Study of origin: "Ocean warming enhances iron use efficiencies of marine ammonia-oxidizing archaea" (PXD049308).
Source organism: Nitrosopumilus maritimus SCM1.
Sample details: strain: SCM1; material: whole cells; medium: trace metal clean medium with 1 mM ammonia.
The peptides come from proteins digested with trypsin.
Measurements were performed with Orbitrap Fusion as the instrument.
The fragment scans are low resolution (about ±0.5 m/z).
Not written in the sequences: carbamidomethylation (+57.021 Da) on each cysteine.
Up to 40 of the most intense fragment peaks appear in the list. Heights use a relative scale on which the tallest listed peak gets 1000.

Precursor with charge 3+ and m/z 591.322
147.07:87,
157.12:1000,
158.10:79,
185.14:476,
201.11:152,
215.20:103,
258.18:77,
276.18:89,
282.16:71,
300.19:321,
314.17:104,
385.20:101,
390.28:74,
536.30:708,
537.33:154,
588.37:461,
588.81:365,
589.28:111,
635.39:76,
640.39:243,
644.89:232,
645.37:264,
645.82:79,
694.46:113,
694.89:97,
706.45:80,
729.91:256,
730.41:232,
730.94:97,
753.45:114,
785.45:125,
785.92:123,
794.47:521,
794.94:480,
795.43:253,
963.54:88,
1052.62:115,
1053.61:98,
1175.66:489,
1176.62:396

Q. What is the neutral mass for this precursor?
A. 1770.944 Da; that is (m/z − 1.00728) times 3.

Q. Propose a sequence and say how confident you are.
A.
- ALEAVLPDKEAVPYEK (secure)

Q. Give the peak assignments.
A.
147.07	y1
276.18	y2
536.30	y4
635.39	y5
706.45	y6
963.54	y8
1175.66	y10
588.37	y10²⁺
644.89	y11²⁺
729.91	y13²⁺
794.47	y14²⁺
185.14	b2
314.17	b3
385.20	b4
694.46	b7
258.18	y2-H2O
785.45	y14-H2O²⁺
157.12	a2
537.33	y4 13C
1176.62	y10 13C

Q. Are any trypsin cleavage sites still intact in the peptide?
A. 1 (after K9).

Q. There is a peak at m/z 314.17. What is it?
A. m/z 314.17 = b3; the first 3 residues (ALE), charge 1+.

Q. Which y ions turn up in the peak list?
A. y1, y2, y4, y5, y6, y8, y10, y11, y13 and y14.

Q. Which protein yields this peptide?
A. type I site-specific deoxyribonuclease (Nmar_0608, A9A375), residues 762 to 777.